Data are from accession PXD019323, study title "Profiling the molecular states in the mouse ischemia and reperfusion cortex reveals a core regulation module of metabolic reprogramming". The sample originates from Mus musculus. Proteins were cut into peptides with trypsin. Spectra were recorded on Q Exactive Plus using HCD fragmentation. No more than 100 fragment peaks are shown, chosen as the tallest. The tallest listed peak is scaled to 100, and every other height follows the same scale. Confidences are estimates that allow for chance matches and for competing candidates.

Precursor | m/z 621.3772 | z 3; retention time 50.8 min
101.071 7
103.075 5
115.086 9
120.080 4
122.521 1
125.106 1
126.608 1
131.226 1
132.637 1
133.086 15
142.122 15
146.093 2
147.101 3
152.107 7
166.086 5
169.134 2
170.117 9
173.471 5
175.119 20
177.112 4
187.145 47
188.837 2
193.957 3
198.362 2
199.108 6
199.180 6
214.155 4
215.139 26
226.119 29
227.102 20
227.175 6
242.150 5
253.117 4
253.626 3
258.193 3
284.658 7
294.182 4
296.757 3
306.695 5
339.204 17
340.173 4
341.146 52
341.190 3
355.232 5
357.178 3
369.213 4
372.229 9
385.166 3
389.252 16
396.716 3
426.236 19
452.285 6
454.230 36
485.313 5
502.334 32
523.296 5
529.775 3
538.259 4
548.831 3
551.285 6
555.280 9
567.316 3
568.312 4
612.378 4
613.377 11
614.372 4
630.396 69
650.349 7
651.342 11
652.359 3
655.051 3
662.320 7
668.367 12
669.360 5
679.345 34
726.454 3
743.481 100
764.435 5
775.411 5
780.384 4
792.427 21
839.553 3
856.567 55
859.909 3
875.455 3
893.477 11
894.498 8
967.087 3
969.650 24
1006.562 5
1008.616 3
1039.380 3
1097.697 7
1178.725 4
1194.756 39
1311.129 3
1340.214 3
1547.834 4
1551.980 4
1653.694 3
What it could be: {"ITPENLPQILLQLK[hydroxyisobutyryl]R": "fairly high, 90%"}
Theoretical neutral mass: 1861.1037 Da | Error: +3.3 ppm | Share of listed intensity explained: 72% | Bond coverage: 11 of 14 | Stretches of unproven order: I1-T2, P3-N5
Annotation:
- y1, 175.119
- y2, 389.252
- y3, 502.334
- y4, 630.396
- y5, 743.481
- y6, 856.567
- y7, 969.650
- y8, 1097.697
- y9, 1194.756
- b2, 215.139
- b5, 555.280
- b6, 668.367
- b8, 893.477
- b9, 1006.562
- y2-NH3, 372.229
- y3-NH3, 485.313
- y4-NH3, 613.377
- y5-NH3, 726.454
- b3-H2O, 294.182
- b5-NH3, 538.259
- b6-H2O, 650.349
- b6-NH3, 651.342
- a2, 187.145
- int(TP), 199.108
- int(IL-CO), 199.180
- int(QI-CO), 214.155
- int(PQ), 226.119
- int(PE), 227.102
- int(IL), 227.175
- int(QI), 242.150
- int(LPQ), 339.204
- int(PEN), 341.146
- int(ENL), 357.178
- int(LPQI), 452.285
- int(PENL), 454.230
- int(PENLP), 551.285
- int(PENLPQ), 679.345
- Q immonium, 101.071